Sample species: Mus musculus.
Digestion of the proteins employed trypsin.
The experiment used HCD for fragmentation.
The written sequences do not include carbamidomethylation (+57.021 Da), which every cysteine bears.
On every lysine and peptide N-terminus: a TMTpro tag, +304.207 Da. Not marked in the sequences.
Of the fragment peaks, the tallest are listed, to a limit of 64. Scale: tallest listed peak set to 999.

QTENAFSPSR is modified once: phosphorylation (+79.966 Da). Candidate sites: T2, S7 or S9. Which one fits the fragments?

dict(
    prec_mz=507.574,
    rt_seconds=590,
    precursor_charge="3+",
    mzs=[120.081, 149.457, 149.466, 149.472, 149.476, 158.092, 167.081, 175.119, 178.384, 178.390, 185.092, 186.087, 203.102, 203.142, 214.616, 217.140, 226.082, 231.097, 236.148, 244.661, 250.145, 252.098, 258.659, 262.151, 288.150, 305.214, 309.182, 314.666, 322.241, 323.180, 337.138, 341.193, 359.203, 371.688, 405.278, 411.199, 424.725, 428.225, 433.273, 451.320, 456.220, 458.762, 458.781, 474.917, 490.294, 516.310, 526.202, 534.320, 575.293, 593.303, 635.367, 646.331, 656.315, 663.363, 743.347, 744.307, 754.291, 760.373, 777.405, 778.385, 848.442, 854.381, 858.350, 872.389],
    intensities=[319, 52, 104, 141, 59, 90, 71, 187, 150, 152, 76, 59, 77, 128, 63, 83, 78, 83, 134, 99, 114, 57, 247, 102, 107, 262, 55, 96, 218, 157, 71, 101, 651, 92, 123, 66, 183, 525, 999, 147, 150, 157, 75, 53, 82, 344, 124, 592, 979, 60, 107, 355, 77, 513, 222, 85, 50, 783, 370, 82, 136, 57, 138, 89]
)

y2 at 262.151 and y3 at 359.203 will fit S7 but will not fit S9. Ion evidence (b2 at 534.320, b3 at 663.363 and b4 at 777.405) fits S7, not T2. The modification is located at S7, i.e. QTENAFS(ph)PSR.

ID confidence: 0.99
Interpreted peaks: 120.081 imm. F | 158.092 y1-NH3 | 167.081 internal PS-H2O | 175.119 y1 | 185.092 internal PS | 186.087 internal NA | 203.102 internal TE-CO | 214.616 y4-H3PO4++ | 231.097 internal TE | 262.151 y2 | 288.150 y5-H3PO4++ | 305.214 intact tag | 337.138 y5++ | 341.193 y3-H2O | 359.203 y3 | 405.278 a1 | 428.225 y4-H3PO4 | 433.273 b1 | 474.917 parent-H3PO4+++ | 516.310 b2-H2O | 526.202 y4 | 534.320 b2 | 575.293 y5-H3PO4 | 635.367 a3 | 646.331 b3-NH3 | 663.363 b3 | 744.307 y6 | 760.373 b4-NH3 | 777.405 b4 | 848.442 b5 | 858.350 y7